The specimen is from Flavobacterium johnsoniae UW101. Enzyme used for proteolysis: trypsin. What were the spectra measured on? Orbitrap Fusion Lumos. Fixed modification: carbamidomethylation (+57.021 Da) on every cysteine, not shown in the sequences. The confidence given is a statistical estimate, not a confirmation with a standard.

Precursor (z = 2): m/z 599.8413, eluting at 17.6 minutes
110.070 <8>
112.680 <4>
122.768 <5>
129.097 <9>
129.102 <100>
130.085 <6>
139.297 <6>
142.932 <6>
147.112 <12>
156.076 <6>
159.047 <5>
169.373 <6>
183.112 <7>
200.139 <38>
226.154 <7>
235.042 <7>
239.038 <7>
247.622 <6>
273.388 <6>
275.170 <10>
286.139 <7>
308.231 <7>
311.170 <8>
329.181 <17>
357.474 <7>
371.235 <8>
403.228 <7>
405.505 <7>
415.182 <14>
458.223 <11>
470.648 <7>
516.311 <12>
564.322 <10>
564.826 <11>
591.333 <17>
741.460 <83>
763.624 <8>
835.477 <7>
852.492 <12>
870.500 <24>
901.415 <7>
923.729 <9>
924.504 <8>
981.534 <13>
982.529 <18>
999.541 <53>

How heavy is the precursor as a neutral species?
The value is 1197.668 Da, the product of (m/z − 1.00728) and 2.

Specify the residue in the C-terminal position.
It is lysine (K).

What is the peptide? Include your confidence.
AKEEPKLQQK - 99%

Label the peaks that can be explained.
m/z 147.112: y(1)
m/z 275.170: y(2)
m/z 403.228: y(3)
m/z 516.311: y(4)
m/z 741.460: y(6)
m/z 371.235: y(6)++
m/z 870.500: y(7)
m/z 999.541: y(8)
m/z 564.322: y(9)++
m/z 200.139: b(2)
m/z 329.181: b(3)
m/z 458.223: b(4)
m/z 924.504: b(8)
m/z 129.102: y(1)-H2O
m/z 130.085: y(1)-NH3
m/z 852.492: y(7)-H2O
m/z 981.534: y(8)-H2O
m/z 183.112: b(2)-NH3
m/z 311.170: b(3)-H2O
m/z 591.333: parent-NH3++
m/z 226.154: PK internal
m/z 564.826: y(9)++ 13C